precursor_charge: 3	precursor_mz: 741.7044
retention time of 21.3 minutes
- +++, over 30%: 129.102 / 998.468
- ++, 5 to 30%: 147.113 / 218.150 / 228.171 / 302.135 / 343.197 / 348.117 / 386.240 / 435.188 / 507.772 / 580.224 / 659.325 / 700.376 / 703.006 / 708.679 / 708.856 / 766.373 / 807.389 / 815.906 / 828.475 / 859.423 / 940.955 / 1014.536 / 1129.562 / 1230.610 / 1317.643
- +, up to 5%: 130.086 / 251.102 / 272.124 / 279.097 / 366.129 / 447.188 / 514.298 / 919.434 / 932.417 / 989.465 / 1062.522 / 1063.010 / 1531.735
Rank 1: VKDYSVDVSTDGEKWQPAAK
Match probability: 99%
PTMs: none
Chemical formula: C98H151N25O34
Protein match: beta-galactosidase (Amuc_0824, B2UQC2)
Species: Akkermansia muciniphila
Measured neutral mass: 2222.091 Da
Interpreted peaks: 129.102 = y1-H2O+, 130.086 = y1-NH3+, 147.113 = y1+, 218.150 = y2+, 228.171 = b2+, 251.102 = internal YS, 279.097 = internal DY, 302.135 = internal SVD, 343.197 = b3+, 348.117 = internal DYS-H2O, 366.129 = internal DYS, 386.240 = y4+, 507.772 = y9++, 514.298 = y5+, 659.325 = y12++, 700.376 = y6+, 708.679 = y19+++, 708.856 = y13++, 766.373 = y14++, 807.389 = b7+, 815.906 = y15++, 828.475 = y7+, 859.423 = y16++, 919.434 = b16++, 940.955 = y17++, 989.465 = y18-H2O++, 998.468 = y18++, 1014.536 = y9+, 1062.522 = y19++, 1129.562 = y10+, 1230.610 = y11+, 1317.643 = y12+, 1531.735 = y14+

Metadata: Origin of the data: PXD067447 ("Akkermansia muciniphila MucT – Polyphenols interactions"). The sample derives from Akkermansia muciniphila ATCC BAA-835. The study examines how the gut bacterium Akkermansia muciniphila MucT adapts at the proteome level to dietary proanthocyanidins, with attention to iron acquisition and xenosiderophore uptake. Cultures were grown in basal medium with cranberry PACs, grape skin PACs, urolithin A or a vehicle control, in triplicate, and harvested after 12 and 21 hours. Recorded for this sample: strain: MucT (ATCC BAA-835); material: cells; medium: basal medium; treatment: vehicle control; time: 12 h. The digesting enzyme was trypsin. The fragmentation method was HCD, and the measurements were made on Orbitrap Exploris 480.